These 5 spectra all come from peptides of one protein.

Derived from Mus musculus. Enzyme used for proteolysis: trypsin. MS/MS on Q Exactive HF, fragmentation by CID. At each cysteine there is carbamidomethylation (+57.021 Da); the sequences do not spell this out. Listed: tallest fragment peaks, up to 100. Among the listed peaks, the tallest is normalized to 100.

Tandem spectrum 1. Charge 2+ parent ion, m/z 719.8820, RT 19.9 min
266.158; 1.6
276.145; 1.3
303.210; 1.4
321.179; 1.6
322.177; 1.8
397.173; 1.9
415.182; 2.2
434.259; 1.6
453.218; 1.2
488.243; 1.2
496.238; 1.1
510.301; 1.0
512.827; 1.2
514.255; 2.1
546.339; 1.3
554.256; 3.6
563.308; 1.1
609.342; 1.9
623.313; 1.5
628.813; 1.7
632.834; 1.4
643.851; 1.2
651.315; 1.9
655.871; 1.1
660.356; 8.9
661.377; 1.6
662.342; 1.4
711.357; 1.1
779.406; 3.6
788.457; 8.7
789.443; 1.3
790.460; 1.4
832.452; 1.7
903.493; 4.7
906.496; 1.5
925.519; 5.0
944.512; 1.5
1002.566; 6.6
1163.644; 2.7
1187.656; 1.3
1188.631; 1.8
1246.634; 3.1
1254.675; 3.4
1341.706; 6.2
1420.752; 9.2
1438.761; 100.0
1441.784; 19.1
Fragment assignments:
mz,ion
321.18,y3
397.17,b4-H2O
415.18,b4
434.26,y4
496.24,b5-H2O
514.26,b5
563.31,y5
651.32,b6
660.36,y6
779.41,b7
788.46,y7
925.52,y8
1254.68,y11
1341.71,y12
1438.76,p
Matches:
#1 PSETVHKPELSSK: 99%

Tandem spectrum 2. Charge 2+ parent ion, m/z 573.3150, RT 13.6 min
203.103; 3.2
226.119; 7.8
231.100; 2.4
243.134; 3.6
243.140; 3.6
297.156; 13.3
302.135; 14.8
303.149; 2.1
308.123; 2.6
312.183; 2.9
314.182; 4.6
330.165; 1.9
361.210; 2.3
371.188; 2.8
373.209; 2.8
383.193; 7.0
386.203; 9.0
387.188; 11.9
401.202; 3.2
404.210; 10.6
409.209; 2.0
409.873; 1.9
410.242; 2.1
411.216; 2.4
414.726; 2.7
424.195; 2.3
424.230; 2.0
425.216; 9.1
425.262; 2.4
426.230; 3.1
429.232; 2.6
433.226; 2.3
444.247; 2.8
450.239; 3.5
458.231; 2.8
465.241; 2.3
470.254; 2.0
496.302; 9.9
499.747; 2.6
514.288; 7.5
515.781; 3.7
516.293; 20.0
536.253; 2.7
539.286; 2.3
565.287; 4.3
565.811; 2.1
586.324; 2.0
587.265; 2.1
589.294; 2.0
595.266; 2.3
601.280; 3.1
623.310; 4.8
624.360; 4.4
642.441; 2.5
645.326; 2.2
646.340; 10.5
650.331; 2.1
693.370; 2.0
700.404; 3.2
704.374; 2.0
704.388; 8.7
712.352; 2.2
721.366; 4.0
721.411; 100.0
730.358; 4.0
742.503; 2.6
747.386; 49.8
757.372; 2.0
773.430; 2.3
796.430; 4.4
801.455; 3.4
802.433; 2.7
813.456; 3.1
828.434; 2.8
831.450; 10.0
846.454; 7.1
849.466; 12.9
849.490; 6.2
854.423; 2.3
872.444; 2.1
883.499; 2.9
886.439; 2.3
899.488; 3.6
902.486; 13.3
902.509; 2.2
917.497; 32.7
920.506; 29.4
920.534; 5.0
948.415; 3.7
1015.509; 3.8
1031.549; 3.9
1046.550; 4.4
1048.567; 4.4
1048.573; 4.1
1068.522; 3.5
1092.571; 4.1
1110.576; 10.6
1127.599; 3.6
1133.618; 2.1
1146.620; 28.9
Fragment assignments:
mz,ion
226.12,b2
297.16,b3
312.18,y2
361.21,y6++
410.24,int. PQAI
425.22,b4
425.26,y3
496.30,y4
624.36,y5
650.33,b6
693.37,a7
704.39,y6-NH3
721.37,b7
721.41,y6
849.47,y7
920.51,y8
1031.55,y9-NH3
1048.57,y9
Matches:
#1 PQAQPQAIHR: 99%

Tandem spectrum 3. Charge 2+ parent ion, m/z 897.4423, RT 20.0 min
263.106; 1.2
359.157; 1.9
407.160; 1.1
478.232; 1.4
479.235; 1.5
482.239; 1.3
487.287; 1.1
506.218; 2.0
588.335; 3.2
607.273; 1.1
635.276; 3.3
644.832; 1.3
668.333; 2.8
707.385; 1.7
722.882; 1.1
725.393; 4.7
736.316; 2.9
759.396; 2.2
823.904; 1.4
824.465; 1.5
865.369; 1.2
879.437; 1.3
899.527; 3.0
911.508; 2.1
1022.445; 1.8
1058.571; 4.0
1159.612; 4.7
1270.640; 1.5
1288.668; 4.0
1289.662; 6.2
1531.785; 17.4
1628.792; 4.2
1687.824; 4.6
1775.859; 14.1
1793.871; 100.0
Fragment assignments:
mz,ion
263.11,b2
359.16,int. DSGV
407.16,b4
478.23,a5
482.24,int. HTDK
487.29,y4
506.22,b5
588.34,y5
607.27,a6
635.28,b6
644.83,y11++
707.39,y6-H2O
722.88,y13++
725.39,y6
736.32,b7
823.90,y15++
824.47,y7
865.37,b8-H2O
911.51,y8
1058.57,y9
1159.61,y10
1270.64,y11-H2O
1288.67,y11
1289.66,y11 iso1
1531.79,y14
1628.79,y15-H2O
1793.87,p
Matches:
#1 FDSGVETFSVHTDKPK: 99%

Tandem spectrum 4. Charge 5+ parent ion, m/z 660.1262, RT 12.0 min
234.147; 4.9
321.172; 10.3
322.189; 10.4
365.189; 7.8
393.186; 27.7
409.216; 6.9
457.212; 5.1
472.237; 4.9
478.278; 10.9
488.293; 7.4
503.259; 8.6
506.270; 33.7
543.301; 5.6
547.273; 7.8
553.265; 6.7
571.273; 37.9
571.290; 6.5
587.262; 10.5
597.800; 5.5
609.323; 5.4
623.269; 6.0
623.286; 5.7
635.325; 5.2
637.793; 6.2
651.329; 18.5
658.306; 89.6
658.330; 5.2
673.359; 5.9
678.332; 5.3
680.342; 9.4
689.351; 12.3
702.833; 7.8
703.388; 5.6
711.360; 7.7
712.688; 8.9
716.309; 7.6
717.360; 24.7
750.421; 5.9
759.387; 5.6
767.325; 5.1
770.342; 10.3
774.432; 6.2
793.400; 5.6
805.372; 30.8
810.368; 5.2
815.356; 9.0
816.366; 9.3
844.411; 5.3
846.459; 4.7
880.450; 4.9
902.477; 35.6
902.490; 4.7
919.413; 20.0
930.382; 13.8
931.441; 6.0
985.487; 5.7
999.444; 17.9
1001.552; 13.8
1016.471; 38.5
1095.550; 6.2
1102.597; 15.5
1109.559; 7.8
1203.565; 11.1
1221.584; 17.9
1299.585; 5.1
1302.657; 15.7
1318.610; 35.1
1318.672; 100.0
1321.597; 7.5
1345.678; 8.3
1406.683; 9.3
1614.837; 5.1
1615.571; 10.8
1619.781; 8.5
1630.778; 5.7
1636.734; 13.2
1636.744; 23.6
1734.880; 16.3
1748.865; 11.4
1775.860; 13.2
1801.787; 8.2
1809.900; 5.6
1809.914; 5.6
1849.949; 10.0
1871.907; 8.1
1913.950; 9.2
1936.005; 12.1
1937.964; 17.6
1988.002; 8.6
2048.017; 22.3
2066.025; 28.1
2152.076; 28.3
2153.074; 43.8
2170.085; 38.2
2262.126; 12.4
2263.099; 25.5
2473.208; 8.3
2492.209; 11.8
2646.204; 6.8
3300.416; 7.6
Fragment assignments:
mz,ion
234.15,y2
321.17,y3
322.19,int. AHL
393.19,b4
478.28,a5
503.26,b10++
506.27,b5
553.27,y5-H2O
571.27,y5
658.31,y6
689.35,b20+++
759.39,b15++
793.40,b23+++
805.37,y7
880.45,b25+++
919.41,y8
999.44,y9-NH3
1016.47,y9
1203.57,b12-H2O
1221.58,b12
1318.61,b13
1614.84,b16
1937.96,b19
2048.02,b20-H2O
2066.03,b20
2153.07,b21
2263.10,b22-H2O
2492.21,b24
Matches:
#1 PSAHLPAGHHSEPAKPVHSQSQPNFSSYSSK: 99%

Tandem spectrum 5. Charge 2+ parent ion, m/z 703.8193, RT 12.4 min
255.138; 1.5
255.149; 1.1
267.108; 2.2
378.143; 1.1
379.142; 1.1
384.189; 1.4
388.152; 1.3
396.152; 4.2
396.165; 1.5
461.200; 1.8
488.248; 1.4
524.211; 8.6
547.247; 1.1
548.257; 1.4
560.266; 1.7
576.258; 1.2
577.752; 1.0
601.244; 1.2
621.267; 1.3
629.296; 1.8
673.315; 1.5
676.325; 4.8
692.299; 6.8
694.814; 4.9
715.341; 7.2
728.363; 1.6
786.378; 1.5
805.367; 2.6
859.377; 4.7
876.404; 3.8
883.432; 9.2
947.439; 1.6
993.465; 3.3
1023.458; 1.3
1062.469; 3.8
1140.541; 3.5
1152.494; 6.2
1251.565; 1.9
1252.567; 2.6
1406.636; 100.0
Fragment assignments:
mz,ion
255.15,y2
267.11,b2
378.14,b3-H2O
384.19,y3
396.15,b3
524.21,b4
547.25,y4
621.27,b5
629.30,int. PAPAYE
692.30,b6
694.81,p-H2O++
715.34,y6
786.38,y7
883.43,y8
993.47,y9-H2O
1023.46,b9
1140.54,y10
1152.49,b10
1251.57,b11
1252.57,y11-NH3
1406.64,p
Matches:
#1 HEEQPAPAYEVH: 99%

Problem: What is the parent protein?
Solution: Tight junction protein 1 (Tjp1, P39447).